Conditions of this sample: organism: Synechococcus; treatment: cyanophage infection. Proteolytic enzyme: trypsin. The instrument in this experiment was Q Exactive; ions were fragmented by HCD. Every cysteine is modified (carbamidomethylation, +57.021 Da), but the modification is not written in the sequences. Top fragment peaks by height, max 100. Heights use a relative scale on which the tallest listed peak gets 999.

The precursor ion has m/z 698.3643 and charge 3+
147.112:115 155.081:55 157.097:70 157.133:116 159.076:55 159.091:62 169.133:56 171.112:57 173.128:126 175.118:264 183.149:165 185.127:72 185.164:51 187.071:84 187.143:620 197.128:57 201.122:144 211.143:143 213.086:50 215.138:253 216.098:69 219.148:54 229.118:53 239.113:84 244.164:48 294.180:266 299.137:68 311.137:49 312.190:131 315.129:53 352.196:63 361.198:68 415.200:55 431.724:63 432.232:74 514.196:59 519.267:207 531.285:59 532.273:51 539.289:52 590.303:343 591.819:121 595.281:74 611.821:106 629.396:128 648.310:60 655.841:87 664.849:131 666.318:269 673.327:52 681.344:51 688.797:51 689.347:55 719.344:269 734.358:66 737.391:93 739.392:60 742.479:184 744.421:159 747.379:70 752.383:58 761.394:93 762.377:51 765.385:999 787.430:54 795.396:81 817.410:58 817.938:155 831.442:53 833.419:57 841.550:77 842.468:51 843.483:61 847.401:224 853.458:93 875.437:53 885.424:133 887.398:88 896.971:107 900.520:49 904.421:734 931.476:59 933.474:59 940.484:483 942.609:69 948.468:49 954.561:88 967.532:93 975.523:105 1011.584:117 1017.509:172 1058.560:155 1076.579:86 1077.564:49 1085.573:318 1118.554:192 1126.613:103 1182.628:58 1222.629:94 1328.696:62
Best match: THLQDAVPLTLGQEASAWR
Estimated confidence: very strong, 99%
Formula: C92H145N27O29
Calculated monoisotopic mass: 2092.0702 Da
Matched intensity: 57%
Bond coverage: 16 of 18
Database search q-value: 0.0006
Precursor neutral mass: 2092.071 Da
Fragment annotation:
  765.385 b7+
  904.421 y8+
  187.143 LT-CO internal
  590.303 y5+
  666.318 b6+
  719.344 y6+
  294.180 PLT-H2O internal
  175.118 y1+
  215.138 LT internal
  847.401 y7+
  519.267 y4+
  1118.554 y10+
  1017.509 y9+
  183.149 PL-CO internal
  1058.560 b10-H2O+
  211.143 PL internal
  312.190 PLT internal
  664.849 y12++
  975.523 b9+
  737.391 a7+
  887.398 y8-NH3+
  655.841 y12-H2O++
  1076.579 b10+
  187.071 DA internal
  239.113 b2+
  595.281 b5+
  432.232 y3+
  747.379 b7-H2O+
  361.198 y2+
  352.196 b3+
  431.724 b8++
  159.091 immonium W
  1328.696 y12+
  648.310 b6-H2O+
  171.112 AV internal
  197.128 VP internal
  169.133 VP-CO internal
  159.076 AS internal
  415.200 y7-H2O++
  315.129 QDA internal